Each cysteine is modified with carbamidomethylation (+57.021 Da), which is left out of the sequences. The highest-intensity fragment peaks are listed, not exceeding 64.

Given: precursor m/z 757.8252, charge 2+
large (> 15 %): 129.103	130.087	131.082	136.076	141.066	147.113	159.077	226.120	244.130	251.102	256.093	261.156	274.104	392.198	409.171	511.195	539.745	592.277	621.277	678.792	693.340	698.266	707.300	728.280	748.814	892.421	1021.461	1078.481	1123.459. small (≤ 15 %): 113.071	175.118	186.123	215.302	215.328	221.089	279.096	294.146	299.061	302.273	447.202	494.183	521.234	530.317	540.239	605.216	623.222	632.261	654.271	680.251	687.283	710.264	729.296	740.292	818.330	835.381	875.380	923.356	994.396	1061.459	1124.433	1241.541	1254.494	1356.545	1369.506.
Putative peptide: GTDYGEGKDAEMNK
Confidence in the match: 99%
Close rivals: none
Modifications: none
Bond coverage: 12 of 13
Protein match: Phosphoadenylyl-sulfate reductase (Thioredoxin) (Esi_0274_0029, D7FUM6)
Protein positions: 66-79
Species: Ectocarpus siliculosus
Observed mass: 1513.636 Da
Labelled peaks:
147.113	y1+
261.156	y2+
392.198	y3+
521.234	y4+
592.277	y5+
707.300	y6+
892.421	y8+
1021.461	y9+
1078.481	y10+
539.745	y10++
1241.541	y11+
621.277	y11++
678.792	y12++
159.077	b2+
274.104	b3+
494.183	b5+
623.222	b6+
680.251	b7+
994.396	b10+
1123.459	b11+
1254.494	b12+
129.103	y1-H2O+
130.087	y1-NH3+
244.130	y2-NH3+
875.380	y8-NH3+
1061.459	y10-NH3+
141.066	b2-H2O+
256.093	b3-H2O+
605.216	b6-H2O+
131.082	a2+
748.814	precursor-H2O++
186.123	internal GK
251.102	internal DY-CO
279.096	internal DY
136.076	imm(Y)

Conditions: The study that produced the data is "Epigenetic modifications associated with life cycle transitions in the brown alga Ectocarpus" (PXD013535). The sample originates from Ectocarpus siliculosus. Recorded for this sample: strain: Ec32; material: histones from isolated nuclei; extract: acid-extracted histones, SDS-PAGE gel band, protease digest. Cleavage enzyme: trypsin. Fragment spectra were generated by HCD and measured on Q Exactive HF-X.